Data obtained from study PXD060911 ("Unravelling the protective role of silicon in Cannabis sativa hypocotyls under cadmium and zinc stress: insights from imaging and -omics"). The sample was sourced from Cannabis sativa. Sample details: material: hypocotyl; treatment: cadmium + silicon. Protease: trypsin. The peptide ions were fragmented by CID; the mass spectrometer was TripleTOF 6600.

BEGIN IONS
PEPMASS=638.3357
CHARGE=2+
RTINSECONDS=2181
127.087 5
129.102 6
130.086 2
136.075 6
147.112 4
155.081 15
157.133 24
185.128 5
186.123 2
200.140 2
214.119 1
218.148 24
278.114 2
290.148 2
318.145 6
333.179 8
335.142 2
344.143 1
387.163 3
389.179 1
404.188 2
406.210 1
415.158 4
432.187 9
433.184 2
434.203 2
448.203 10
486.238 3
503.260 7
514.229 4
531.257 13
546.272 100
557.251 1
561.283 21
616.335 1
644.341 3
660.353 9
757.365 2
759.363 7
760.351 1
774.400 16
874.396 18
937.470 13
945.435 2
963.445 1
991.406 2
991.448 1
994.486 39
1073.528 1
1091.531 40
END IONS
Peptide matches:
- AIPGYNVIDDAK 99%
PTMs: none
Precursor error: +4.8 ppm
Cleavages seen: 10 of 11
Measured neutral mass: 1274.657 Da
Residues the ladder does not order: A1-I2
Matched peaks:
  127.087 int PG-CO
  129.102 y1-H2O+
  130.086 y1-NH3+
  136.075 Imm-Y
  147.112 y1+
  155.081 int PG
  157.133 a2+
  185.128 b2+
  186.123 int NV-CO
  200.140 y2-H2O+
  214.119 int NV
  218.148 y2+
  278.114 int YN
  318.145 int PGY
  333.179 y3+
  344.143 int IDD
  432.187 int PGYN
  434.203 int GYNV
  448.203 y4+
  531.257 int PGYNV
  546.272 y10++
  561.283 y5+
  644.341 int PGYNVI
  660.353 y6+
  757.365 y7-NH3+
  774.400 y7+
  937.470 y8+
  994.486 y9+
  1073.528 y10-H2O+
  1091.531 y10+